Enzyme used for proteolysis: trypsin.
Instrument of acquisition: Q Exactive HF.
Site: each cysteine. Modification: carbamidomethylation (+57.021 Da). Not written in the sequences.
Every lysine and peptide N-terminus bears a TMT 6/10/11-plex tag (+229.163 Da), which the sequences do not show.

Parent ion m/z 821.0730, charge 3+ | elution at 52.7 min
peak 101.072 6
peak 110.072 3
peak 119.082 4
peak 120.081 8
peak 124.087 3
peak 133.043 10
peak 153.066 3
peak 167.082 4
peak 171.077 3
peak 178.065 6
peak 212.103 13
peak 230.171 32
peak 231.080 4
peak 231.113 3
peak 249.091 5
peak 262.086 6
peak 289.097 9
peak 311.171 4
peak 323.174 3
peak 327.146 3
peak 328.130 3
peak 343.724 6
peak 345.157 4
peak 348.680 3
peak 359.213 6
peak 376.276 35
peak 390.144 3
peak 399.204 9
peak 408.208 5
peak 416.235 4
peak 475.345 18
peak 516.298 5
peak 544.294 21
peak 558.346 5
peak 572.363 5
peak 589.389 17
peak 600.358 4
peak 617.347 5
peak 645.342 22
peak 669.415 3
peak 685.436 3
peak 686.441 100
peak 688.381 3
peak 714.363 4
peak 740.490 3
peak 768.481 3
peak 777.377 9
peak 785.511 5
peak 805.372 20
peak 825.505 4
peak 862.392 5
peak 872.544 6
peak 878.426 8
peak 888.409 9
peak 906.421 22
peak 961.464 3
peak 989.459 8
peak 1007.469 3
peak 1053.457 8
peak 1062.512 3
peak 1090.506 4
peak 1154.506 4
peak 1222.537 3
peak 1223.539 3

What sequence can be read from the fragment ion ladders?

The precursor at m/z 821.0730 with charge 3+ has a neutral mass of 2460.197 Da.

Take water plus a proton (19.018) as the start and read the y series from the C-terminus:
y1 376.276: +357.258 = K(+229.16)
y2 475.345: +99.069 = V
y3 589.389: +114.044 = N
y4 686.441: +97.052 = P
y5 785.511: +99.070 = V
y6 872.544: +87.033 = S
What is left from the last y ion to MH+: 1588.66 = a gap, left open

b fragments, read from the N-terminus, starting with one proton (1.007):
b1 359.213: +358.206 = E with the terminal +229.16
b2 416.235: +57.022 = G
b3 544.294: +128.059 = Q
b4 645.342: +101.048 = T
b5 805.372: +160.030 = C(+57.02)
b6 906.421: +101.049 = T
b7 1053.457: +147.036 = M(+15.99)
b8 1154.506: +101.049 = T

The complement of y 872.544 lies 435.16 from b 1154.506: a gap, left open

Result: EGQTCTM[+15.9949]T(435.16 Da)SVPNVK, incomplete where a mass is shown.

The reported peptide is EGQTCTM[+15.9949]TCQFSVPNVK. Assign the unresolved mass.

The gap of 435.16 is C[+57.0215]QF, calculated 435.158.
Whole peptide: calculated 2460.185 Da, measured 2460.197.

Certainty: firm
Ions assigned: 376.276 -> y1; 475.345 -> y2; 589.389 -> y3; 686.441 -> y4; 343.724 -> y4 2+; 785.511 -> y5; 872.544 -> y6; 359.213 -> b1; 416.235 -> b2; 544.294 -> b3; 645.342 -> b4; 805.372 -> b5; 906.421 -> b6; 1053.457 -> b7; 1154.506 -> b8; 572.363 -> y3-NH3; 669.415 -> y4-NH3; 768.481 -> y5-NH3; 888.409 -> b6-H2O; 989.459 -> b7-CH4SO; 1090.506 -> b8-CH4SO; 516.298 -> a3; 617.347 -> a4; 777.377 -> a5; 878.426 -> a6; 212.103 -> internal PN; 231.080 -> internal TM[+15.9949]-H2O; 249.091 -> internal TM[+15.9949]; 262.086 -> internal TC; 289.097 -> internal CQ; 311.171 -> internal VPN; 390.144 -> internal QTC; 101.072 -> Q immonium; 120.081 -> F immonium; 133.043 -> C(cam) immonium; 230.171 -> tag ion